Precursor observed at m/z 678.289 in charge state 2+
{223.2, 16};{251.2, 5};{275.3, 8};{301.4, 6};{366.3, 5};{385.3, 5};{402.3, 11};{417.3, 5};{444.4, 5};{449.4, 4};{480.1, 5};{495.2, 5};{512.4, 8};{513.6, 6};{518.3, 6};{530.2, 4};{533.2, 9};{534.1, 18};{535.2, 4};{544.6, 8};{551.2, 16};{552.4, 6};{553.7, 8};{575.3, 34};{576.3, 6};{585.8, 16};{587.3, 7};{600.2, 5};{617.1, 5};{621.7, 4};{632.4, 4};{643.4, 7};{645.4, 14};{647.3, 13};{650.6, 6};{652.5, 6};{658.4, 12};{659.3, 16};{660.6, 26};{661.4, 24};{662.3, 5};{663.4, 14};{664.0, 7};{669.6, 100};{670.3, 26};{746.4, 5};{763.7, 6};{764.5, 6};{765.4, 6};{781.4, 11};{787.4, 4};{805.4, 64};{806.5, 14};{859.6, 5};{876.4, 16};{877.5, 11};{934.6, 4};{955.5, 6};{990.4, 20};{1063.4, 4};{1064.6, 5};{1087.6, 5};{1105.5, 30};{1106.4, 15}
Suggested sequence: SYDNAETGNEGAK (0.99)
Modifications: none
Chemical formula: C54H82N16O25
Intensity explained: 59%
Bonds covered: 7 of 12
Neutral mass: 1354.563 Da
Ions assigned: {"275.3": "y3", "518.3": "y5", "575.3": "y6", "805.4": "y8", "876.4": "y9", "990.4": "y10", "1105.5": "y11", "251.2": "b2", "480.1": "b4", "551.2": "b5", "781.4": "b7", "658.4": "y7-H2O", "659.3": "y7-NH3", "787.4": "y8-H2O", "533.2": "b5-H2O", "534.1": "b5-NH3", "1063.4": "b10-H2O", "223.2": "a2", "669.6": "prec-H2O^2+", "535.2": "b5-NH3 13C", "552.4": "b5 13C", "576.3": "y6 13C", "806.5": "y8 13C", "877.5": "y9 13C", "1106.4": "y11 13C"}

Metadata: Species listed for the study: Bathymodiolus thermophilus and Bathymodiolus azoricus. Experimental condition: material: gill tissue. Proteolytic enzyme: trypsin. Fragment masses are of low resolution, good to about 0.5 m/z.